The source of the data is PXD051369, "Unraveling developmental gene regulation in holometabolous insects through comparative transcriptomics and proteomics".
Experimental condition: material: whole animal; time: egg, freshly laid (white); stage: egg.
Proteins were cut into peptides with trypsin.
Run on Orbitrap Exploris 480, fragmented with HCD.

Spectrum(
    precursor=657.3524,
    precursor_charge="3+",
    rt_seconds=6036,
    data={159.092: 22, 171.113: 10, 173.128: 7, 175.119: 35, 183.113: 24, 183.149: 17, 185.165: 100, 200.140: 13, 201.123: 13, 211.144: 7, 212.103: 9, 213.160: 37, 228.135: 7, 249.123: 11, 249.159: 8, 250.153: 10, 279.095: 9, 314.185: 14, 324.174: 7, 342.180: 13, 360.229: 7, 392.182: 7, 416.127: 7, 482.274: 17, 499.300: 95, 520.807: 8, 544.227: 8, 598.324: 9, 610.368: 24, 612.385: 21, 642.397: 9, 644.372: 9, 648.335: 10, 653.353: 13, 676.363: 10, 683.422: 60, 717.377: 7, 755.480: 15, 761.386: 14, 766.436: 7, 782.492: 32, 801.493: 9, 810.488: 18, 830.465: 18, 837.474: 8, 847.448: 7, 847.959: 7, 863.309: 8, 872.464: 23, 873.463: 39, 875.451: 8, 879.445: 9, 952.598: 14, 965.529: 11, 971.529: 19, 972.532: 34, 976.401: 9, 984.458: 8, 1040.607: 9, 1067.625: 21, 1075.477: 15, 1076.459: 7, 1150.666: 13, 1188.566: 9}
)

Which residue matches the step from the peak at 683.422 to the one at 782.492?
The observed gap, 99.070, agrees with the residue mass of valine (V), 99.068.

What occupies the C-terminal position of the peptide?
Arginine, i.e. R.

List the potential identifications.
LVFMQHM[Oxidation]N[Deamidated]GIVAIPNIR
Confidence in the match: 0.85
Other possibilities: LVFMQH[Oxidation]MN[Deamidated]GIVAIPNIR (prob. 0.05)
The fragments leave the site open.

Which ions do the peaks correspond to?
175.12 is y1, 499.30 is y4, 250.15 is y4^2, 612.39 is y5, 683.42 is y6, 782.49 is y7, 952.60 is y9, 1067.63 is y10, 676.36 is y12^2, 879.45 is y15^2, 213.16 is b2, 360.23 is b3, 1075.48 is b9, 1188.57 is b10, 482.27 is y4-NH3, 1150.67 is y11-CH4SO, 847.45 is y15-CH4SO^2, 185.17 is a2, 171.11 is internal GI, 183.15 is internal IP-CO, 200.14 is internal NI-CO, 211.14 is internal IP, 212.10 is internal PN, 228.14 is internal NI

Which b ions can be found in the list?
b2, b3, b9 and b10.

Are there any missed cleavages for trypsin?
Missed sites: 0.